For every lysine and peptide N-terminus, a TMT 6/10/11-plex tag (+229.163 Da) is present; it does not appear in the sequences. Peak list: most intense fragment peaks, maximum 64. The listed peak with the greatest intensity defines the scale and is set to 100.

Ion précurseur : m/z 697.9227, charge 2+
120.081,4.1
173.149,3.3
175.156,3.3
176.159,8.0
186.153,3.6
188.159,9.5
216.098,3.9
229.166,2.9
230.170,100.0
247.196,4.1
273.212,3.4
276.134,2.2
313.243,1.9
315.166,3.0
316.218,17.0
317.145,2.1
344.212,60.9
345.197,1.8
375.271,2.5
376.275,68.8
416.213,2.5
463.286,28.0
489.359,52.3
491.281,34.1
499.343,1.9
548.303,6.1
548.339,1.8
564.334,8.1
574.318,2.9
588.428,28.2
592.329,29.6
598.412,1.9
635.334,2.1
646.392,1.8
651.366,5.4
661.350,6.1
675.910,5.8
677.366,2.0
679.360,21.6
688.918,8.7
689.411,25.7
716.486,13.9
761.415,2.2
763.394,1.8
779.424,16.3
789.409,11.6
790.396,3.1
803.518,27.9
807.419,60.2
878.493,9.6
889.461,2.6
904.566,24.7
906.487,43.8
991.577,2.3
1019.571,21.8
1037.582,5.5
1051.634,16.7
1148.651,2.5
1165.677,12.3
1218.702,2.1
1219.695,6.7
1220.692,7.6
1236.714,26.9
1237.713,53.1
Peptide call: NFTSQVLK 99%
PTMs: only the fixed ones | Calculated monoisotopic mass: 1393.8335 Da | Precursor error: -1.9 ppm | Matched intensity: 80% | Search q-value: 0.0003 | Protein: Probable methylcrotonoyl-CoA carboxylase beta chain, mitochondrial (Mccc2, Q9V9A7) | Organism: Drosophila melanogaster | Precursor neutral mass: 1393.831 Da
What each peak is: 120.081 imm. F | 216.098 int. SQ | 230.170 intact tag | 315.166 int. SQV | 316.218 a1 | 317.145 int. TSQ | 344.212 b1 | 376.275 y1 | 416.213 int. TSQV | 463.286 a2 | 489.359 y2 | 491.281 b2 | 564.334 a3 | 574.318 b3-H2O | 588.428 y3 | 592.329 b3 | 651.366 a4 | 661.350 b4-H2O | 679.360 b4 | 688.918 parent-H2O++ | 689.411 parent-NH3++ | 716.486 y4 | 779.424 a5 | 789.409 b5-H2O | 790.396 b5-NH3 | 803.518 y5 | 807.419 b5 | 878.493 a6 | 889.461 b6-NH3 | 904.566 y6 | 906.487 b6 | 991.577 a7 | 1019.571 b7 | 1051.634 y7

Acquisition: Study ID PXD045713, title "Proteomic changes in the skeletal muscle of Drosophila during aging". The biological material was derived from Drosophila melanogaster. Recorded for this sample: run type: fraction series; strain: w1118; material: thorax (skeletal muscle), male; mixed conditions: age 1 week and 8 weeks; fraction: 4. Protease for the digest: trypsin. MS2 spectra: HCD, acquired on Orbitrap Fusion.